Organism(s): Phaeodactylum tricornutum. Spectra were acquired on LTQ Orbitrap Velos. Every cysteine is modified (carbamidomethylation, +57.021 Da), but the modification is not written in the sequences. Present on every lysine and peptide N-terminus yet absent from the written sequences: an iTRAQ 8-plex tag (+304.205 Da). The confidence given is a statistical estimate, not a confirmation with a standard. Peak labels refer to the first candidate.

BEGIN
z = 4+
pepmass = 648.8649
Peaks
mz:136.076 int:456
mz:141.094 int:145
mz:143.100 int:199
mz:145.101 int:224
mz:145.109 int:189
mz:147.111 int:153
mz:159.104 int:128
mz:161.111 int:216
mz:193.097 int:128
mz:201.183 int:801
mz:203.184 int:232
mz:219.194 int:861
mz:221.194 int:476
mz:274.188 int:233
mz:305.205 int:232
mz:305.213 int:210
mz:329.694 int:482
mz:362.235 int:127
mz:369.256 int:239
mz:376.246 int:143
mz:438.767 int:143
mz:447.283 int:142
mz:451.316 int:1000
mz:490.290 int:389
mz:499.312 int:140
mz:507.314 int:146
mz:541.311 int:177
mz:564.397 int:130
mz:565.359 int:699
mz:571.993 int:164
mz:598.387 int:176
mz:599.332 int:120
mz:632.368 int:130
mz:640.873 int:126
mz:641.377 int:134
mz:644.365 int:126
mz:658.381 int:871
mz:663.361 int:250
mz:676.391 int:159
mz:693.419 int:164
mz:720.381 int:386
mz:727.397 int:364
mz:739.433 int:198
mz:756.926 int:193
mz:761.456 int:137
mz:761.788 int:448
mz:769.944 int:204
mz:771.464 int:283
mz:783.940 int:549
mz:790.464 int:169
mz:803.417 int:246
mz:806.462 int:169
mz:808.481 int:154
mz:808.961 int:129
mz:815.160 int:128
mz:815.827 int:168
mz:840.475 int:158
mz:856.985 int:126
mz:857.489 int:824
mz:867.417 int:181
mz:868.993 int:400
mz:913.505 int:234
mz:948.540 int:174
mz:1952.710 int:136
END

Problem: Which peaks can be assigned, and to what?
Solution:
| m/z | ion |
|---|---|
| 451.316 | y1 +K |
| 565.359 | y2 +N |
| 693.419 | y3 +Q |
| 913.505 | y5 +GY |
| 376.246 | b1 +A |
| 447.283 | b2 +A |
| 663.361 | b4 +SE |
| 720.381 | b5 +G |
| 727.397 | b9++ |
| 783.940 | b10++ +I |
| 840.475 | b11++ +L |
| 868.993 | b12++ +G |
| 676.391 | y3-NH3 |
| 644.365 | parent-H2O++++ |
| 136.076 | immonium Y |
| 305.213 | cleaved tag |

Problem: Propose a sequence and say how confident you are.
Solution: AASEGPM(ox)KGILGYQNK, 0.85 or AASEGP(ox)MKGILGYQNK, 0.10
Too few site-determining ions to place the modification firmly.

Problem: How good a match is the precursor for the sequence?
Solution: Compared with the calculated m/z (648.8700), the error amounts to -7.9 ppm.

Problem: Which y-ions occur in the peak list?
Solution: y1, y2, y3 and y5.

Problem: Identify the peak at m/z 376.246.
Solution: Ion: b1. m/z: 376.246. Corresponds to the first residue (A), charge 1+.

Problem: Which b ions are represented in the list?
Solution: b1, b2, b4, b5, b9, b10, b11 and b12.